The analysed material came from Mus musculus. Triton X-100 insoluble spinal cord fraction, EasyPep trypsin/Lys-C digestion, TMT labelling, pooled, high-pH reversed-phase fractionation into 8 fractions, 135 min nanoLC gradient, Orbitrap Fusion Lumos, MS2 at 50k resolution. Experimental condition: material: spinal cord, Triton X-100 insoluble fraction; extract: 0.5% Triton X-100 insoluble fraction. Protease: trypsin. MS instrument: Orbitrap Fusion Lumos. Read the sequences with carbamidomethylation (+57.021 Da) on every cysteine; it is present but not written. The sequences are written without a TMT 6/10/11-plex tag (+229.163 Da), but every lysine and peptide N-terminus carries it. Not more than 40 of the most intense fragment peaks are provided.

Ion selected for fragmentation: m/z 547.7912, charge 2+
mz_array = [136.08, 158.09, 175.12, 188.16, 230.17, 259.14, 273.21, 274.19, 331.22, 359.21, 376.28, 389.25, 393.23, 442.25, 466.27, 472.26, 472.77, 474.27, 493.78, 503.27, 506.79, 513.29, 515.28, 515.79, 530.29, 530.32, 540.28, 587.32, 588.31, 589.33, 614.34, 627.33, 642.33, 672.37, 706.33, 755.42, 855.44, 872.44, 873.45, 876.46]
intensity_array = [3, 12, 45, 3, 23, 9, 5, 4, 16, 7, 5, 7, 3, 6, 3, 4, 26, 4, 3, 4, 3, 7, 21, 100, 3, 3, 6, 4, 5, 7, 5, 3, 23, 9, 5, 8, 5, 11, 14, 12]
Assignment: EM[+15.9949]AELTR
Confidence in the match: 0.99
Elemental formula: C42[13C]4H80N11[15N]O16S; Monoisotopic mass: 1093.5641 Da; Intensity explained: 63%; Backbone bonds with an ion: 4 of 6; Precursor neutral mass: 1093.568 Da
Assigned peaks: 175.12 y1, 389.25 y3, 589.33 y5, 359.21 b1, 706.33 b4, 158.09 y1-NH3, 259.14 y2-NH3, 672.37 y6-CH4SO, 442.25 b2-CH4SO, 513.29 b3-CH4SO, 642.33 b4-CH4SO, 755.42 b5-CH4SO, 331.22 a1, 515.79 precursor-CH4SO²⁺, 230.17 cleaved tag